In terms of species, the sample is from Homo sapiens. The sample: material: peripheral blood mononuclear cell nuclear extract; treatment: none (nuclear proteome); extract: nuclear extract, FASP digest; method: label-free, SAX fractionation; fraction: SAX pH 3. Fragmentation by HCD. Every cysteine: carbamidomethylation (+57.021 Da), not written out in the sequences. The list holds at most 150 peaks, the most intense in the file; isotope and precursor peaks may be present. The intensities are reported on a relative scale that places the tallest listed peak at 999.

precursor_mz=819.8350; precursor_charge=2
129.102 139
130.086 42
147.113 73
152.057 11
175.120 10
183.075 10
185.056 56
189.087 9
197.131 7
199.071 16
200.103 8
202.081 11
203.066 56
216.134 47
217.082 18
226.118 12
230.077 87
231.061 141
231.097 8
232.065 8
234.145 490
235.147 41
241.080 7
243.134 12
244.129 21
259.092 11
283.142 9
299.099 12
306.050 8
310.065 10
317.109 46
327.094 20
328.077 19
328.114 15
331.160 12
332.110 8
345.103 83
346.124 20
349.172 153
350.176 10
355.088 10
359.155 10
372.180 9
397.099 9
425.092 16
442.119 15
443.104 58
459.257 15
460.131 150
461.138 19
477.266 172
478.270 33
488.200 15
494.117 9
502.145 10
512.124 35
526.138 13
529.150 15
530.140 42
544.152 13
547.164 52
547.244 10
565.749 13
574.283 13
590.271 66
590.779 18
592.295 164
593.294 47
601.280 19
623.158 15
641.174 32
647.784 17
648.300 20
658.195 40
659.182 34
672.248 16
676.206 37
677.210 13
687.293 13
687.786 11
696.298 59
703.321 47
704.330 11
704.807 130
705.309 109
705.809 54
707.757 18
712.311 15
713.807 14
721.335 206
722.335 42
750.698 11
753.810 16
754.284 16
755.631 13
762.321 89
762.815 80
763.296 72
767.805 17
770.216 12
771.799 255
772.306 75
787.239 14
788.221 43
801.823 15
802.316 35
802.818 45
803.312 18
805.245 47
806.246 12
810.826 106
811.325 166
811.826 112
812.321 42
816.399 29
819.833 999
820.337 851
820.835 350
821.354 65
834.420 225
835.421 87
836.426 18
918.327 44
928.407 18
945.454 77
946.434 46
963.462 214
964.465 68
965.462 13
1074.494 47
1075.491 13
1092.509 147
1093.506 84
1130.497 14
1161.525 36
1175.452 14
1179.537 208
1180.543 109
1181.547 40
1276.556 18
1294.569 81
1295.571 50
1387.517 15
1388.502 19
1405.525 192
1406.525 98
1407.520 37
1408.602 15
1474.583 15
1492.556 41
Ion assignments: 147.113 y1 +K; 234.145 y2 +S; 349.172 y3 +D; 477.266 y4 +K; 592.295 y5 +D; 721.335 y6 +E; 834.420 y7 +L; 963.462 y8 +E; 1092.509 y9 +E; 1179.537 y10 +S; 590.271 y10^2; 1294.569 y11 +D; 647.784 y11^2; 1408.602 y12 +N; 704.807 y12^2; 762.321 y13^2 +D; 231.061 b2 +DD; 345.103 b3 +N; 460.131 b4 +D; 547.164 b5 +S; 676.206 b6 +E; 805.245 b7 +E; 918.327 b8 +L; 1405.525 b12; 1492.556 b13 +S; 129.102 y1-H2O; 130.086 y1-NH3; 216.134 y2-H2O; 331.160 y3-H2O; 459.257 y4-H2O; 574.283 y5-H2O; 703.321 y6-H2O; 945.454 y8-H2O; 946.434 y8-NH3; 1074.494 y9-H2O; 1161.525 y10-H2O; 1276.556 y11-H2O; 696.298 y12-NH3^2; 753.810 y13-NH3^2; 327.094 b3-H2O; 328.077 b3-NH3; 442.119 b4-H2O; 443.104 b4-NH3; 529.150 b5-H2O; 530.140 b5-NH3; 658.195 b6-H2O; 659.182 b6-NH3; 787.239 b7-H2O; 788.221 b7-NH3; 1387.517 b12-H2O; 1388.502 b12-NH3; 203.066 a2; 317.109 a3; 810.826 p-H2O^2; 811.325 p-NH3^2; 819.833 p^2; 189.087 internal SE-CO; 199.071 internal SE-H2O; 202.081 internal DN-CO; 217.082 internal SE; 230.077 internal DN; 231.097 internal EE-CO; 241.080 internal EE-H2O; 243.134 internal EL; 244.129 internal DK; 259.092 internal EE; 328.114 internal SEE-H2O; 332.110 internal DSE; 346.124 internal SEE; 359.155 internal DKD; 488.200 internal EDKD; 232.065 b2 isotope; 235.147 y2 isotope; 350.176 y3 isotope; 461.138 b4 isotope; 478.270 y4 isotope; 590.779 y10^2 isotope; 593.294 y5 isotope; 677.210 b6 isotope; 704.330 y6-H2O isotope; 705.309 y12^2 isotope; 705.809 y12^2 2nd isotope; 722.335 y6 isotope; 806.246 b7 isotope; 811.826 p-NH3^2 isotope; 812.321 p-NH3^2 2nd isotope; 820.337 p^2 isotope; 820.835 p^2 2nd isotope; 835.421 y7 isotope; 836.426 y7 2nd isotope; 964.465 y8 isotope; 965.462 y8 2nd isotope; 1075.491 y9-H2O isotope; 1093.506 y9 isotope; 1180.543 y10 isotope; 1181.547 y10 2nd isotope; 1295.571 y11 isotope; 1406.525 b12 isotope; 1407.520 b12 2nd isotope
Putative peptide: DDNDSEELEDKDSK
P(correct): 99%
Mods: none
Share of listed intensity explained: 86%
Backbone bonds with an ion: 13 of 13
Residues the ladder does not order: none